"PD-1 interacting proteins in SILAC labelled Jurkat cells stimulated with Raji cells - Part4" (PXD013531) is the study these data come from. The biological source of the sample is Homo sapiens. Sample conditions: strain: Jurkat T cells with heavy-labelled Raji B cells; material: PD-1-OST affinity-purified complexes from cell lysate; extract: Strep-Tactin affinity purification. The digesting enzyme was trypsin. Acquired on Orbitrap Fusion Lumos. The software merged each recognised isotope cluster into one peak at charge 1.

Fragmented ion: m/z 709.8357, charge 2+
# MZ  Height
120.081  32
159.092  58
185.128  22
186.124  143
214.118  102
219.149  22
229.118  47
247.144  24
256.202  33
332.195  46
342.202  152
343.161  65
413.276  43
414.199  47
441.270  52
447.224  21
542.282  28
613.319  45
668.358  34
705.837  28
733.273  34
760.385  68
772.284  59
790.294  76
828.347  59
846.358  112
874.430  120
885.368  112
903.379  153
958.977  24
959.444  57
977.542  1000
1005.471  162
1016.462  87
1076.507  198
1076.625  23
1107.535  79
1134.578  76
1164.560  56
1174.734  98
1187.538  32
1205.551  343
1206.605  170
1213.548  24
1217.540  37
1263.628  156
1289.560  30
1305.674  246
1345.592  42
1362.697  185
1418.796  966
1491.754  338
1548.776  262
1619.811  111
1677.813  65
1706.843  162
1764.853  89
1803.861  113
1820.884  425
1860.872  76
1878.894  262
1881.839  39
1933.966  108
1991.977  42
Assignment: NVEAMNFADIER[Label:13C(6)15N(4)] 0.99
Chemical formula: C53[13C]6H93N13[15N]4O21S | Calculated monoisotopic mass: 1417.6535 Da | Precursor mass error: +2.3 ppm | Cleavages seen: 8 of 11 | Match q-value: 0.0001 | Source protein: Dihydrolipoyllysine-residue succinyltransferase component of 2-oxoglutarate dehydrogenase complex, mitochondrial (DLST, P36957) | Residues: 334-345
Peak labels:
120.081  F immonium
185.128  y1
186.124  a2
214.118  b2
343.161  b3
414.199  b4
542.282  y4
613.319  y5
760.385  y6
874.430  y7
1005.471  y8
1076.507  y9
1187.538  y10-H2O
1205.551  y10